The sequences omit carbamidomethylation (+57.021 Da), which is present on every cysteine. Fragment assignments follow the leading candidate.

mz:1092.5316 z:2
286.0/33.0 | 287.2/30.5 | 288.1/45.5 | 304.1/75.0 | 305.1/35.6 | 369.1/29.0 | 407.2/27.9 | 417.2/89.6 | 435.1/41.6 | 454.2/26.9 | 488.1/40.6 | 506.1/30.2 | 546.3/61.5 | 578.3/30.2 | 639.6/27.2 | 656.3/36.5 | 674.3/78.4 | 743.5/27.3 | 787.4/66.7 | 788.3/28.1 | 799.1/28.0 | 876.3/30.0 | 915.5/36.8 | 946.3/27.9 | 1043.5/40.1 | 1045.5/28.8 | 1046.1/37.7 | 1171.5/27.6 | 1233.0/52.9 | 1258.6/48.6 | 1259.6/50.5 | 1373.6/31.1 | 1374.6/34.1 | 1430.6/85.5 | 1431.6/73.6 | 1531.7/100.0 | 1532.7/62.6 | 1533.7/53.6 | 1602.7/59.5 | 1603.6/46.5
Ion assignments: 288.1 y2 | 417.2 y3 | 546.3 y4 | 674.3 y5 | 787.4 y6 | 915.5 y7 | 1043.5 y8 | 1171.5 y9 | 1258.6 y10 | 1373.6 y11 | 1430.6 y12 | 1531.7 y13 | 1602.7 y14 | 435.1 b4 | 304.1 b3-H2O | 407.2 a4 | 788.3 y6 M+1 | 1431.6 y12 M+1 | 1532.7 y13 M+1 | 1603.6 y14 M+1
Assignment: FSSLFATGDSQQQLQEELR, probability 99%
Formula: C94H146N26O34
Calculated mass: 2183.0495 Da
Precursor mass error: -0.4 ppm
Matched intensity: 62%
Backbone bonds with an ion: 14 of 18
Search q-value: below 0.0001
Observed mass: 2183.049 Da

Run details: In terms of species, the sample is from Trichodesmium erythraeum IMS101. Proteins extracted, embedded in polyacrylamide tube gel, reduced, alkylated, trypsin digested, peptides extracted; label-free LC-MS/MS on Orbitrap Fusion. For digestion, trypsin was used. Run on Orbitrap Fusion. MS2 resolution: low (0.5 m/z tolerance).